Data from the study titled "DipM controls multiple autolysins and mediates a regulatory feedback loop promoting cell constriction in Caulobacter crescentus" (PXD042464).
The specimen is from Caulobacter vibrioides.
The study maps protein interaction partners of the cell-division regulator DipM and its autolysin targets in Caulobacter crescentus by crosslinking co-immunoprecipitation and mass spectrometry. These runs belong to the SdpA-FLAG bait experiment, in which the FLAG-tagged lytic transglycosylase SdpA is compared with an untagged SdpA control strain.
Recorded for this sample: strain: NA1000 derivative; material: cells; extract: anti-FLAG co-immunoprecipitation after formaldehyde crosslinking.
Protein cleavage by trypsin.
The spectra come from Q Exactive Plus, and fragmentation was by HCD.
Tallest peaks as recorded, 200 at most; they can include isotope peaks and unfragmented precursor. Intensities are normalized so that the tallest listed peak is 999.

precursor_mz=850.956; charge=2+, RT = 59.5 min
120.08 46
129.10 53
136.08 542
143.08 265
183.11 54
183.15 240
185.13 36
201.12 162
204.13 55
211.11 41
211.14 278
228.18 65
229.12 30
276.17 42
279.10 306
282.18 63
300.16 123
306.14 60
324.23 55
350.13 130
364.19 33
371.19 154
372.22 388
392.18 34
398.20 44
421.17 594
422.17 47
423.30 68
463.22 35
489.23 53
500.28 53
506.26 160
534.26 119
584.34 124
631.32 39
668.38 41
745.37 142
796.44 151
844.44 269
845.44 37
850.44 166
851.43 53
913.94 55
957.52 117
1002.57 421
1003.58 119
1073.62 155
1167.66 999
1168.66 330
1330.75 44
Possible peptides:
1. AAYDIPLIVNMQPAGK (prob. 99%)
Modified residues: none; Molecular formula: C77H125N19O22S; Theoretical neutral mass: 1699.8967 Da; Explained intensity: 75%; Cleavages seen: 10 of 15; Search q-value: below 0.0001; From protein: D-xylonate dehydratase (xylD, Q9A9Z2); Location: 306-321; Species: Caulobacter vibrioides
Peak identities: y2 (204.13); y4 (372.22); y5 (500.28); y7 (745.37); y8 (844.44); y9 (957.52); y11 (1167.66); y11(2+) (584.34); b2 (143.08); b3 (306.14); b4 (421.17); b5 (534.26); y1-H2O (129.10); a5 (506.26); int IP-CO (183.15); int DI-CO (201.12); int IP (211.14); int DI (229.12); int YD (279.10); int IPL (324.23); int AYD (350.13); int YDI (392.18); int PLIV (423.30); int AYDI (463.22); int YDIP (489.23); int PLIVNM (668.38); imm. Y (136.08); b4+i (422.17); y8+i (845.44); y11+i (1168.66)